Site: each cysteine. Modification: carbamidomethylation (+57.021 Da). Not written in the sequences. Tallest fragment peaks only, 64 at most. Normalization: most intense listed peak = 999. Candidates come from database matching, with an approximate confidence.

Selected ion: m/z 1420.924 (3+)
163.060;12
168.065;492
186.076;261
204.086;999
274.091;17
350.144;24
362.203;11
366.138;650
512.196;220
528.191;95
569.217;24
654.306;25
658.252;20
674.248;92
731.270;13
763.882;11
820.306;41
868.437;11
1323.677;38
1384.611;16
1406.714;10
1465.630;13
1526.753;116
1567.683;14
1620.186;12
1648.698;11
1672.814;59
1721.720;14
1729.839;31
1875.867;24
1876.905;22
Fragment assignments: 362.203: y3 +NTK, 654.306: y5 +YE, 868.437: y7 +TL, 168.065: oxonium HexNAc-2H2O, 186.076: oxonium HexNAc-H2O, 204.086: oxonium HexNAc, 274.091: oxonium NeuAc-H2O, 366.138: oxonium HexHexNAc, 512.196: oxonium HexHexNAcFuc, 528.191: oxonium Hex2HexNAc, 763.882: Y1²⁺, 1323.677: Y0, 1526.753: Y1, 1672.814: Y1+Fuc, 1729.839: Y2, 1875.867: Y2+Fuc
Possible identities:
- IVNETLYENTK, glycosylated (about 2936 Da of glycan, composition uncertain), taking the precursor as the M+1 isotope peak (fairly confident)
Precursor neutral mass: 4259.750 Da

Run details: Digested with trypsin. Precursor fragmentation: HCD.